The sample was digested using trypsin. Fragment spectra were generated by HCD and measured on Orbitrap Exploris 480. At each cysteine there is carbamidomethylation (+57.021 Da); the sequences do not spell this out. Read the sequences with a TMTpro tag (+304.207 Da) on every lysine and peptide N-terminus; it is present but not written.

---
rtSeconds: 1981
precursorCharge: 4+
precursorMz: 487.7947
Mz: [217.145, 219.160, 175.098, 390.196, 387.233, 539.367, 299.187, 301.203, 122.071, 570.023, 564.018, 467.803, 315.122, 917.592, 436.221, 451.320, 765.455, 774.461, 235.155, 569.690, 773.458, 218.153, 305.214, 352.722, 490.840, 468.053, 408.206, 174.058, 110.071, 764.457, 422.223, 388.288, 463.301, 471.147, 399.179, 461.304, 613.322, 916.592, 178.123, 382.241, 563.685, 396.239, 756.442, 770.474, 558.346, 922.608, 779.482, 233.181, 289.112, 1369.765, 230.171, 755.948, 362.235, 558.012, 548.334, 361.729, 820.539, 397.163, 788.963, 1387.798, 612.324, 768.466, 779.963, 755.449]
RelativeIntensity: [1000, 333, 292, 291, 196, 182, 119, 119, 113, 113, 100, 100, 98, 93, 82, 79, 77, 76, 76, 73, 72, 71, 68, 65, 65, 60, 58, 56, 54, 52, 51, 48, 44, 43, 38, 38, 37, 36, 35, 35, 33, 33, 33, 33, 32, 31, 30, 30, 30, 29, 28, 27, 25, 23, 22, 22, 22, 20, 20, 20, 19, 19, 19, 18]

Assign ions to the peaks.
- y1, 451.320
- y3^2, 490.840
- y4^2, 539.367
- b1, 362.235
- b2, 461.304
- b3, 548.334
- b4^2, 352.722
- b5^2, 436.221
- b5-H3PO4, 773.458
- b5-H3PO4^2, 387.233
- prec-H3PO4^4, 463.301
- tag ion, 305.214

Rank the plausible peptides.
GVSRS[Phospho]PPKK, secure

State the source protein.
Smad nuclear-interacting protein 1 (SNIP1, Q8TAD8), residues 72 to 80.

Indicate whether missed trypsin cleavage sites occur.
2 in total, after R4 and K8.

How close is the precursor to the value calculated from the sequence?
The m/z should be 487.7945 in theory, so the error is +0.4 ppm.

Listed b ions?
b1, b2, b3, b4 and b5.